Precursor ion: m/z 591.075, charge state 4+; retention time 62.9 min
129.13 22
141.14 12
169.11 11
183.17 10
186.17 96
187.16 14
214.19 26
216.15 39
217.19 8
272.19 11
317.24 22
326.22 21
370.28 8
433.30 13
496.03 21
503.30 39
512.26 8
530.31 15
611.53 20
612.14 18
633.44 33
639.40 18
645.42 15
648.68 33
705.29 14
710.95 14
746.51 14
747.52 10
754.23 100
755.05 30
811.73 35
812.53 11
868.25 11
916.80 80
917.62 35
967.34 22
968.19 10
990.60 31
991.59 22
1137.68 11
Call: NVTNTPIDPSGKFPFISLASKK
Probability: 0.99
Modified residues: none
Calculated monoisotopic mass: 2360.2740 Da
Matched intensity: 68%
Backbone bonds with an ion: 12 of 21
What each peak is: y1-H2O = 129.13, a2 = 186.17, b2 = 214.19, y6++ = 317.24, y4 = 433.30, y9++ = 496.03, y14+++ = 503.30, b5-H2O = 512.26, b5 = 530.31, y17+++ = 611.53, y6 = 633.44, y18+++ = 645.42, y13++ = 705.29, y7 = 746.51, y14++ = 754.23, y15++ = 811.73, y16++ = 868.25, y17++ = 916.80, y18++ = 967.34, y9 = 990.60, y9 isotope = 991.59, y10 = 1137.68

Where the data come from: Species: Mus musculus. Experimental condition: strain: TX1072 female embryonic stem cell line or derived clone; material: embryonic stem cell nuclear extract; extract: anti-FLAG immunoprecipitation, on-bead digest. The protease here was trypsin. The mass spectrometer used was Orbitrap Fusion, with HCD as the fragmentation method. MS2 resolution: low (0.5 m/z tolerance).